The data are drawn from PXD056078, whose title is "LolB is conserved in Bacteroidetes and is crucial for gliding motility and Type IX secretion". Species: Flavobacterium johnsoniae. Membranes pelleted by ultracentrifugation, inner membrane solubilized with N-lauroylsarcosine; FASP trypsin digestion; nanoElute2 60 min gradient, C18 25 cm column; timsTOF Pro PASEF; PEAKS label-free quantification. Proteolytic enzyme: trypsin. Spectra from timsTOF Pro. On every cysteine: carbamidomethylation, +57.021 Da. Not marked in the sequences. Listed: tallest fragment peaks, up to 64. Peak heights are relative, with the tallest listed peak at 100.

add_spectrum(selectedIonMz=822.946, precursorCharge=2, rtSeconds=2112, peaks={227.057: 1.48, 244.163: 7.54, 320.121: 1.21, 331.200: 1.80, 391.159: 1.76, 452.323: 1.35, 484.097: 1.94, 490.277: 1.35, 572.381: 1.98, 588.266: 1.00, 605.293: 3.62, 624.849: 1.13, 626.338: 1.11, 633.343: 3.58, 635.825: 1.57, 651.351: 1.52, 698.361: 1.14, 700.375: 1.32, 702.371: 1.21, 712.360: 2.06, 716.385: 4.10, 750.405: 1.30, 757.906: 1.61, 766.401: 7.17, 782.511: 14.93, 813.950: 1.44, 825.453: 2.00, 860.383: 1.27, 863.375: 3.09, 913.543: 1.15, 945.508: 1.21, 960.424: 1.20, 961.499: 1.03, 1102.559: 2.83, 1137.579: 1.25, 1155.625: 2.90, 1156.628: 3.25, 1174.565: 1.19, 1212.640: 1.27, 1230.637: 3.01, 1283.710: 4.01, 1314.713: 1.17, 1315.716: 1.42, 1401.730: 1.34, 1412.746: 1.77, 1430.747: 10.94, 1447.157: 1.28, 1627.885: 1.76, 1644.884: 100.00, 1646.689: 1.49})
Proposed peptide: LTFQDEEPIKLSPK
Certainty: near certain
Monoisotopic mass: 1643.8770 Da
Matched intensity: 78%
Backbone bonds with an ion: 9 of 13
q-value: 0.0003
Measured neutral mass: 1643.877 Da
Order not fixed by the main ion series: F3-Q4, K10-L11, P13-K14
Fragment assignments: [(244.163, "y(2) +PK"), (331.200, "y(3) +S"), (572.381, "y(5) +KL"), (782.511, "y(7) +PI"), (1155.625, "y(10) +DEE"), (1430.747, "y(12) +FQ"), (766.401, "y(13)++ +T"), (605.293, "b(5)"), (863.375, "b(7) +EE"), (960.424, "b(8) +P"), (1314.713, "b(11) +IKL"), (1401.730, "b(12) +S"), (633.343, "y(11)-H2O++"), (1412.746, "y(12)-H2O"), (588.266, "b(5)-NH3"), (813.950, "parent-H2O++"), (1644.884, "parent"), (391.159, "internal FQD"), (452.323, "internal PIKL"), (1156.628, "y(10) 13C"), (1315.716, "b(11) 13C")]